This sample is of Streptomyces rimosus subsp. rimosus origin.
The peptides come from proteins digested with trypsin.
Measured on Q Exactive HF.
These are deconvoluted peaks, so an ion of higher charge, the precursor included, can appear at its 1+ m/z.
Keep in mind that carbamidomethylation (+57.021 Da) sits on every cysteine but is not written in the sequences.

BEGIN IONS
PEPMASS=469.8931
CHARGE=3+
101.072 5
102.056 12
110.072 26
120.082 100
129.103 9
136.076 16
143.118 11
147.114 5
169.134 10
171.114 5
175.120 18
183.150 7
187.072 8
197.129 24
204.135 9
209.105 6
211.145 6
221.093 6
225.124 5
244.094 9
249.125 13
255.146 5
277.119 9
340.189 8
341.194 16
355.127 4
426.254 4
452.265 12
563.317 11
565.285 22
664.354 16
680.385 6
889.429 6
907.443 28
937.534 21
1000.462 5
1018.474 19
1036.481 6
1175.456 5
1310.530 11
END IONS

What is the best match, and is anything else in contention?
1. [Gln->pyro-Glu]-QLFEGGEVSHHGK 99%

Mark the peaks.
y1 (147.114) | y2 (204.135) | y3 (341.194) | y5 (565.285) | y6 (664.354) | y9 (907.443) | y10 (1036.481) | b2 (225.124) | y1-H2O (129.103) | y9-H2O (889.429) | y10-H2O (1018.474) | a2 (197.129) | int. EG (187.072) | int. EGG (244.094) | int. FE-CO (249.125) | int. FE (277.119) | immonium Q (101.072) | immonium E (102.056) | immonium H (110.072) | immonium F (120.082)

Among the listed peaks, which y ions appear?
y1, y2, y3, y5, y6, y9 and y10.

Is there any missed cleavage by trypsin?
The peptide contains none.

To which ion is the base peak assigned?
m/z: 120.082 | Ion: immonium F | Description: the immonium ion of phenylalanine